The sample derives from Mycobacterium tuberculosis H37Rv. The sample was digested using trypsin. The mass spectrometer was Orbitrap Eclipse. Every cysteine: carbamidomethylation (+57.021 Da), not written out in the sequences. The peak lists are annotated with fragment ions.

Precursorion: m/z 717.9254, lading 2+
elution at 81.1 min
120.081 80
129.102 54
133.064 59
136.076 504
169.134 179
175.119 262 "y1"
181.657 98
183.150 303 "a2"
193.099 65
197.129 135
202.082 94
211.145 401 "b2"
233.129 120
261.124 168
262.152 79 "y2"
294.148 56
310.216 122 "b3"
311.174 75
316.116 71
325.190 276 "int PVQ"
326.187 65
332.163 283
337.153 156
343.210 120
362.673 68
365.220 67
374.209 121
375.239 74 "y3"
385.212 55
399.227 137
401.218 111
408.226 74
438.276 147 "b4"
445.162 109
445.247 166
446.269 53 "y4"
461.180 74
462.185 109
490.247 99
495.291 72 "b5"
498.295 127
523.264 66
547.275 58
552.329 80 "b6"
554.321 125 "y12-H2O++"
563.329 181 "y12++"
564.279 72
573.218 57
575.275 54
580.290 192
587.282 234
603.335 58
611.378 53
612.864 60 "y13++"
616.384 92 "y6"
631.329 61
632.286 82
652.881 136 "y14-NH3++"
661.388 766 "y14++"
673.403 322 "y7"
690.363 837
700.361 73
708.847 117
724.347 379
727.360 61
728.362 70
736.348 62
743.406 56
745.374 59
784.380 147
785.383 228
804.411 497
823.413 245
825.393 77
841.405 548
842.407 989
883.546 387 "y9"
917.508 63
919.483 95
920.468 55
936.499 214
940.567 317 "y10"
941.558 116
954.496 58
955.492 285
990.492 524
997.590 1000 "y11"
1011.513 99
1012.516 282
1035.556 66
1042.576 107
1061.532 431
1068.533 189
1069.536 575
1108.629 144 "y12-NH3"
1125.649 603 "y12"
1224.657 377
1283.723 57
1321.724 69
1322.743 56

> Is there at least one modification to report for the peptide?
None to report.

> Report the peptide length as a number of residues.
A total of 15 residues.

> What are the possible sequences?
IPVQGGPIGGIAISR
Confidence in the match: 0.99
Apparently also in the isolation window: LPYAWNPSYPAR/2 at m/z 717.86, with y3 343.210, b3 374.209, b4 445.247, b5 631.329, y6 690.363, b6 745.374, y7 804.411, y8 990.492, y9 1061.532